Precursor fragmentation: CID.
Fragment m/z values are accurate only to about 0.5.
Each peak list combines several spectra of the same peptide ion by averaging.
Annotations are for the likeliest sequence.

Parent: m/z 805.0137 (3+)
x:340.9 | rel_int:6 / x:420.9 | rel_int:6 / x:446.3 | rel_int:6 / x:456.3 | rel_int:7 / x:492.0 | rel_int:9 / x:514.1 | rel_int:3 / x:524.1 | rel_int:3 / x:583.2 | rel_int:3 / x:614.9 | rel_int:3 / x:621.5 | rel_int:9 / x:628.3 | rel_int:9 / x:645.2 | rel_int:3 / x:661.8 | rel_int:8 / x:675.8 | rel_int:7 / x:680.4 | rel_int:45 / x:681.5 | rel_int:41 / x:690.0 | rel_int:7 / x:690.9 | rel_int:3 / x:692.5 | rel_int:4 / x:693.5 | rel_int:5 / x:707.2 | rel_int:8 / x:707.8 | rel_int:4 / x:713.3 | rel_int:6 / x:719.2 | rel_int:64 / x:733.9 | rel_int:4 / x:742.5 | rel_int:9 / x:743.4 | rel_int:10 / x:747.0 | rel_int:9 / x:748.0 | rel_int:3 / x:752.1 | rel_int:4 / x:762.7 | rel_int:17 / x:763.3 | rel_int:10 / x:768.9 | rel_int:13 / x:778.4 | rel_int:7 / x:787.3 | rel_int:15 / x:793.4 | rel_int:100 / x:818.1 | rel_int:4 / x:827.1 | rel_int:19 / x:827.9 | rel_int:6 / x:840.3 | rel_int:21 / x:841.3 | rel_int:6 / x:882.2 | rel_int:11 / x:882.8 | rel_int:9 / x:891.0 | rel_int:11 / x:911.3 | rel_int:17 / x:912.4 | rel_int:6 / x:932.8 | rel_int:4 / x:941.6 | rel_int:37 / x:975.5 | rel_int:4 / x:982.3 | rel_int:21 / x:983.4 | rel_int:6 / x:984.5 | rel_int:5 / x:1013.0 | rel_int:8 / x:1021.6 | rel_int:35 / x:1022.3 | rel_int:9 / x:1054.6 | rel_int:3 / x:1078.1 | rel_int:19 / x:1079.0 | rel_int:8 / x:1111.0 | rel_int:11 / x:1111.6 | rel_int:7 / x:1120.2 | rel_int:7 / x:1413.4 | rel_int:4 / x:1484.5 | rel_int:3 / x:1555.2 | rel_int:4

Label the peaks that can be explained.
y4 at 446.3, y5 at 583.2, y6 at 680.4, y7 at 840.3, y8 at 911.3, y8²⁺ at 456.3, y9 at 982.3, y9²⁺ at 492.0, y11²⁺ at 621.5, y12²⁺ at 690.0, y14²⁺ at 827.1, y15²⁺ at 891.0, y16²⁺ at 941.6, y16³⁺ at 628.3, y17²⁺ at 1021.6, y18²⁺ at 1078.1, y18³⁺ at 719.2, b13²⁺ at 787.3, b19²⁺ at 1120.2, b4-H2O at 514.1, b11-H2O at 1413.4, b11-H2O²⁺ at 707.2, b12-H2O at 1484.5, b19-H2O²⁺ at 1111.0, y13²⁺ or b19³⁺ at 747.0, y15-H2O²⁺ or y15-NH3²⁺ at 882.2, y7 M+1 at 841.3, y8 M+1 at 912.4, y9 M+1 at 983.4

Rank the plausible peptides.
#1 EELC[Carbamidomethyl]TQC[Carbamidomethyl]NHC[Carbamidomethyl]VAAC[Carbamidomethyl]PHSAIR [confident]

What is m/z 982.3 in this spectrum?
That peak, m/z 982.3, is y9: the last 9 residues (AACPHSAIR), charge 1+.

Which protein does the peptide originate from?
Probable pyruvate-flavodoxin oxidoreductase (ydbK, P52647), residues 686 to 705.

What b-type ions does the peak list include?
b13 and b19.